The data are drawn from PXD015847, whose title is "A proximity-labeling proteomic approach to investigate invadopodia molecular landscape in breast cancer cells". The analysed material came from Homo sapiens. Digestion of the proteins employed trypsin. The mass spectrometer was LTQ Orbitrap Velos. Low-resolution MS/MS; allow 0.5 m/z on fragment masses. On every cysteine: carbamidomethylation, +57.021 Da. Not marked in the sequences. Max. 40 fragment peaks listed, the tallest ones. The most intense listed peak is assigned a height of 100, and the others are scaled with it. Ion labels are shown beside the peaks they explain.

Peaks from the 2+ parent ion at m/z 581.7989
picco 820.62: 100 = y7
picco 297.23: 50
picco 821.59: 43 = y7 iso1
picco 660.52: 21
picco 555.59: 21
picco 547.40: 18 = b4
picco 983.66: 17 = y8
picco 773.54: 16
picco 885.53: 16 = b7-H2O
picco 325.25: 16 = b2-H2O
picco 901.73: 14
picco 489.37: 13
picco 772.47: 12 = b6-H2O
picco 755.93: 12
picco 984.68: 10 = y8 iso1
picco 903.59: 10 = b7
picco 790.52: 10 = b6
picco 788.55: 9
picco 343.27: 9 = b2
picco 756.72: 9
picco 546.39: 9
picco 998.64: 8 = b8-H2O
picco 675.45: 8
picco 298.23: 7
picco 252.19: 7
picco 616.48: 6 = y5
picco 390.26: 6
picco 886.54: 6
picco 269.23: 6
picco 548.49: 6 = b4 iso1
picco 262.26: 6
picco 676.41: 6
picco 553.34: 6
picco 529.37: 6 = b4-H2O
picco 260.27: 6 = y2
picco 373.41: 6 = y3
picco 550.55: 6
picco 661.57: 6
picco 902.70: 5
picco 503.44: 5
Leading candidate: [Acetyl]-HYGFNEILK, 0.90
Modified residues: acetylation on the N-terminus
Elemental formula: C55H79N13O15
Precursor error: +1.2 ppm
Backbone bonds with an ion: 5 of 8
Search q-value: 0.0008
From protein: TBC1 domain family member 15 (TBC1D15, Q8TC07)
Location: 581-589
Species: Homo sapiens
Measured neutral mass: 1161.583 Da
Residues whose order the peaks leave open: G3-F4, N5-E6, L8-K9